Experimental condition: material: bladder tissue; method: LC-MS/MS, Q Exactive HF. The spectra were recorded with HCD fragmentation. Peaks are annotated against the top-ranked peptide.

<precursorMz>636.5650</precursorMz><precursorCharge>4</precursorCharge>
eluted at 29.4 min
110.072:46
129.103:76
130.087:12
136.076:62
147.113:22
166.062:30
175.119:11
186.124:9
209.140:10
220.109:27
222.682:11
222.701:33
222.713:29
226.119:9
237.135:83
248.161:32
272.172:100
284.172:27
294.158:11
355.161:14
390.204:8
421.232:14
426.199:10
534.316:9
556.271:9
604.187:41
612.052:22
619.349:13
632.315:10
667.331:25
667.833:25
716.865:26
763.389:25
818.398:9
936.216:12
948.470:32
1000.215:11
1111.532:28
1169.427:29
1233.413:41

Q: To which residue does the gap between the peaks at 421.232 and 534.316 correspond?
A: The observed gap, 113.084, agrees with the residue mass of leucine or isoleucine (L/I), 113.084.

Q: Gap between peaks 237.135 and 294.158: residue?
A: For a gap of 57.023, the match is glycine (G), with residue mass 57.021.

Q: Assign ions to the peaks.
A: y1 +K 147.113; y2 +H 284.172; y3 +H 421.232; y4 +I 534.316; y6 +ND 763.389; y8 +GQ 948.470; y9 +Y 1111.532; y9^2 556.271; y14^2 818.398; b2 +VH 237.135; b3 +G 294.158; b14^2 667.331; b15^2 +V 716.865; b19^3 632.315; y1-H2O 129.103; y1-NH3 130.087; a2 209.140; internal GK 186.124; internal PQ 226.119; internal PQE 355.161; internal PQEA 426.199; imm(H) 110.072; imm(Y) 136.076; b14^2 iso1 667.833

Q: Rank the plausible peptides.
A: VHGGVDASGKPQEAVYGQNDIHHK
Match confidence: confident, 99%
Runners-up: -

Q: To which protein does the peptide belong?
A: Ras GTPase-activating protein-binding protein 2 (G3BP2, Q9UN86), residues 41 to 64.